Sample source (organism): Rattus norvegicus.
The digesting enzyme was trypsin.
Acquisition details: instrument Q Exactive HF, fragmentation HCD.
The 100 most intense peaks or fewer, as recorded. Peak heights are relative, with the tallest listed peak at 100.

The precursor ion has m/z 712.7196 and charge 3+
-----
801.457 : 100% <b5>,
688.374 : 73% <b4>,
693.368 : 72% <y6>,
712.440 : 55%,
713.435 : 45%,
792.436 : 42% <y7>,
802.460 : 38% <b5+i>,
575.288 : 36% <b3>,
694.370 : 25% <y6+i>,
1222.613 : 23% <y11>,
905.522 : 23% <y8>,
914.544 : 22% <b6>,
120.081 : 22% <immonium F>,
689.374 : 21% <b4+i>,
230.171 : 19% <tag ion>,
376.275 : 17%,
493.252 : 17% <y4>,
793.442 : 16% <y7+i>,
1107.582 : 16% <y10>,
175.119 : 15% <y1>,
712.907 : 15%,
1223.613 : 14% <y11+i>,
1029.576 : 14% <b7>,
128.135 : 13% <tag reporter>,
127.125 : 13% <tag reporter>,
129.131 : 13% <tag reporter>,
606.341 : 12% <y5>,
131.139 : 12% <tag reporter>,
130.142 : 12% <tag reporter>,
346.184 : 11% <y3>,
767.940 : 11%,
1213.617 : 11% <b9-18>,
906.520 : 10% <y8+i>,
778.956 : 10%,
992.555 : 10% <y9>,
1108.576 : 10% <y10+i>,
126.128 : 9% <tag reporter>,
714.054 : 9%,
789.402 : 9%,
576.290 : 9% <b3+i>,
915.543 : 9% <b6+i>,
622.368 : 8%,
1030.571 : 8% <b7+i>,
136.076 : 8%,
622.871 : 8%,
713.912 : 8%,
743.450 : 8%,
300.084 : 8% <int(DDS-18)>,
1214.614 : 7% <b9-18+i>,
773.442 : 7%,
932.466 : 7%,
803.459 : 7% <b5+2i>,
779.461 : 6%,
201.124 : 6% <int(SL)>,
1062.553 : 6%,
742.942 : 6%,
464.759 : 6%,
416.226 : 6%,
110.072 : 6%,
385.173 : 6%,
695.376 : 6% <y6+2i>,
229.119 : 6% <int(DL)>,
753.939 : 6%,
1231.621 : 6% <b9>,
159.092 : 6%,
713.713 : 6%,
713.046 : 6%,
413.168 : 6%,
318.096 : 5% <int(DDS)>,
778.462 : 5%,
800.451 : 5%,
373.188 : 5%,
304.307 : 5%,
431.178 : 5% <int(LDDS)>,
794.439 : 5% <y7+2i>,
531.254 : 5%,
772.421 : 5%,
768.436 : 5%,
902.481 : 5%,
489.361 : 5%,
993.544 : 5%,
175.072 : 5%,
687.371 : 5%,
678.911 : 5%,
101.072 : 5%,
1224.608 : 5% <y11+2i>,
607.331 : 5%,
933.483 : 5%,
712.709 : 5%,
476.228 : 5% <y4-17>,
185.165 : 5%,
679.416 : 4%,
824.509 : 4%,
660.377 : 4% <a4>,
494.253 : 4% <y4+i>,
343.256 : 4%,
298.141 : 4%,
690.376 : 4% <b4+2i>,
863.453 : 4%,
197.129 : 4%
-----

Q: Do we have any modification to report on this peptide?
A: Yes. Modification list: a TMT 6/10/11-plex tag on the N-terminus.

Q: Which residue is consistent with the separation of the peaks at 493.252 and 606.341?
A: The spacing of 113.089 matches leucine or isoleucine (L/I), whose residue mass is 113.084.

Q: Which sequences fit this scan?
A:
1. [TMT6plex]-ETDLLLDDSLVSLFGNR, high, 99%

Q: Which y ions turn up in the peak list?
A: y1, y3, y4, y5, y6, y7, y8, y9, y10 and y11.

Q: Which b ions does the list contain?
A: b3, b4, b5, b6, b7 and b9.